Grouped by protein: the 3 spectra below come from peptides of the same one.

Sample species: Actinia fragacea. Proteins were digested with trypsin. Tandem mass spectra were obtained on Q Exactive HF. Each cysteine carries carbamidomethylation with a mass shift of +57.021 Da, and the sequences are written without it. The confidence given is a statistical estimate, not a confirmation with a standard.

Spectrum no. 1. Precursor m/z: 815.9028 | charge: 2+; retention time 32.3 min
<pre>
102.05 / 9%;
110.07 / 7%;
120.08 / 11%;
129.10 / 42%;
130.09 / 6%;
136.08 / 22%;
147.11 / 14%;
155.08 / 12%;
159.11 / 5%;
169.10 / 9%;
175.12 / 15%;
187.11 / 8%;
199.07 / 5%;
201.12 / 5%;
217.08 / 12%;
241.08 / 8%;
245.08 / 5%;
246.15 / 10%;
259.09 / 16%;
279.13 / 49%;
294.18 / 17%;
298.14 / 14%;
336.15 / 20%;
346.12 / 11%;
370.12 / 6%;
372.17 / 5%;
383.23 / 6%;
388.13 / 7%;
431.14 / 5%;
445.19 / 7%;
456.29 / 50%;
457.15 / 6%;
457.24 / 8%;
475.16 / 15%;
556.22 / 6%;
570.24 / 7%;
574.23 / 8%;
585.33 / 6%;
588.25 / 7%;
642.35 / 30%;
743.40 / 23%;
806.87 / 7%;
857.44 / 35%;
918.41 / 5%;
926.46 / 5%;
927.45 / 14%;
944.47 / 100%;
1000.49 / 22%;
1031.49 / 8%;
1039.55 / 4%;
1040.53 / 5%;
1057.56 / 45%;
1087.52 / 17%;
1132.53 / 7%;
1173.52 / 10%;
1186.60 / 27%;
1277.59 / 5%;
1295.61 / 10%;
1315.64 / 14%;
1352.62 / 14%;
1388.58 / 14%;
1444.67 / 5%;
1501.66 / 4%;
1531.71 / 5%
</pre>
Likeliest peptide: VSEEELSNTGEPIAR
Posterior probability: 99%
Close rivals: n/a
Annotated peaks: imm. E 102.05, a2 159.11, b2-H2O 169.10, y1 175.12, b2 187.11, int SE-H2O 199.07, int LS 201.12, int SE 217.08, int EE-H2O 241.08, y2 246.15, int EE 259.09, b3-H2O 298.14, int SEE 346.12, int EEE-H2O 370.12, int EEL 372.17, int EEE 388.13, b4 445.19, y4 456.29, int SEEE 475.16, b5-H2O 556.22, b5 574.23, y5 585.33, y6 642.35, y7 743.40, y8 857.44, y9-H2O 926.46, y9-NH3 927.45, y9 944.47, y10-H2O 1039.55, y10-NH3 1040.53, y10 1057.56, y11 1186.60, y12 1315.64, y13 1444.67, y14 1531.71

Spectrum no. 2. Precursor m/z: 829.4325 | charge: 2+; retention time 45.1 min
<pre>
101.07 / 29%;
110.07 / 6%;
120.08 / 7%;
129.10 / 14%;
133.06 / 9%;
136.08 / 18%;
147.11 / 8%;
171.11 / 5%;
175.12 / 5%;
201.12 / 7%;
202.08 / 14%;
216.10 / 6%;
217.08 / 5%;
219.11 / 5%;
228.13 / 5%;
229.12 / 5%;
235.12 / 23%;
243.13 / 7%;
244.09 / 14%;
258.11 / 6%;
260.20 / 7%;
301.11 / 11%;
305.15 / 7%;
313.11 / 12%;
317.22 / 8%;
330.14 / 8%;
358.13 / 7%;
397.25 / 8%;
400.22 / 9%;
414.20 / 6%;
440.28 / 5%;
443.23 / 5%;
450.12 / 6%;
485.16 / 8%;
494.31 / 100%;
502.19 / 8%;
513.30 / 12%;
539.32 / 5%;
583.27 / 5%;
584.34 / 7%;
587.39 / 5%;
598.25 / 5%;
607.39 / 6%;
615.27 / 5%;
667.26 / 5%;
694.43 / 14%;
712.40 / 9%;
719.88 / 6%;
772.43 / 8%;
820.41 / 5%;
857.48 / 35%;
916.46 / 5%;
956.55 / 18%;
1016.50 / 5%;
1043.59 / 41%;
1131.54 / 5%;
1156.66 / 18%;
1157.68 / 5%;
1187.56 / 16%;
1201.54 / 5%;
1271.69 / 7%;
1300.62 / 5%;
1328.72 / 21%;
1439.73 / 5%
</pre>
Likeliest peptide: SNQGDLSVYSIPHLK
Posterior probability: 99%
Close rivals: n/a
Annotated peaks: imm. Q 101.07, imm. H 110.07, y1-H2O 129.10, imm. Y 136.08, y1 147.11, int LS 201.12, b2 202.08, int DL 229.12, int PH 235.12, y2 260.20, int QGD 301.11, b3-NH3 313.11, b3 330.14, y3 397.25, int QGDL 414.20, b5-NH3 485.16, y4 494.31, b5 502.19, b6-NH3 598.25, y5 607.39, b6 615.27, y6 694.43, y13-H2O^2 719.88, precursor-H2O^2 820.41, y7 857.48, y8 956.55, y9 1043.59, y10 1156.66, y11 1271.69, y12 1328.72, y13-NH3 1439.73

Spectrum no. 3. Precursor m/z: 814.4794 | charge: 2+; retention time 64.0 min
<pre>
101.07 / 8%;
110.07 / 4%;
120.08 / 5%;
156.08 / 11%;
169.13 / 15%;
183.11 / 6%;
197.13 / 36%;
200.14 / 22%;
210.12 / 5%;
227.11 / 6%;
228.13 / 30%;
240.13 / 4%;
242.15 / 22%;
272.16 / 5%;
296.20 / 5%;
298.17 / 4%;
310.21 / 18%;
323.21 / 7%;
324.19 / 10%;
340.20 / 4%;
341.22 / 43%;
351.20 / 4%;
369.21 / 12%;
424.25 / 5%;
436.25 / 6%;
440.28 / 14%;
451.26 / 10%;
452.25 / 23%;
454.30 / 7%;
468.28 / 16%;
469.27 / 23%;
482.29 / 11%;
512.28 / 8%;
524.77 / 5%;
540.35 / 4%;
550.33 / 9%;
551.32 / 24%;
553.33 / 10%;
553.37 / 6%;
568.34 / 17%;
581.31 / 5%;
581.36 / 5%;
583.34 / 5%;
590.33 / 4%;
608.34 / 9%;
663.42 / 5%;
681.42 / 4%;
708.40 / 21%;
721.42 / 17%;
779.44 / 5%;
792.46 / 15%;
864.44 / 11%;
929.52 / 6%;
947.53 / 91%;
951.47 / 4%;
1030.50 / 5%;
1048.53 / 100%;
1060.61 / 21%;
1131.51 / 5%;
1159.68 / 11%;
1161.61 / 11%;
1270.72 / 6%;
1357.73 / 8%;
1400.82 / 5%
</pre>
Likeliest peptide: QVLQVIPAAPVTALAH
Posterior probability: 99%
Close rivals: n/a
Annotated peaks: a1 101.07, imm. H 110.07, y1 156.08, int PV-CO 169.13, int PV 197.13, a2 200.14, b2-H2O 210.12, y2 227.11, b2 228.13, int PAA 240.13, int LQ 242.15, int VTA 272.16, int PVT 298.17, int VIP 310.21, b3-H2O 323.21, b3-NH3 324.19, y3 340.20, b3 341.22, int APVT 369.21, int PAAPV 436.25, int VLQV 440.28, b4-H2O 451.26, b4-NH3 452.25, int LQVI 454.30, b4 469.27, int PVTAL 482.29, y5 512.28, a5 540.35, b5-H2O 550.33, b5-NH3 551.32, b5 568.34, b6-H2O 663.42, b6 681.42, y7 708.40, y8 779.44, y10-H2O 929.52, y10 947.53, y11 1060.61, y12 1159.68, y13-NH3 1270.72, y14 1400.82

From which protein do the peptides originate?
Lethal(2) giant larvae protein homolog 1-like isoform X1 (LOC116296285, A0A6P8I5D4, Actinia tenebrosa).

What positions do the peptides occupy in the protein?
QVLQVIPAAPVTALAH (575-590), VSEEELSNTGEPIAR (622-636), SNQGDLSVYSIPHLK (854-868).

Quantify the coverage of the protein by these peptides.
Residues covered: 46; residues in the protein: 1192; coverage: 4%.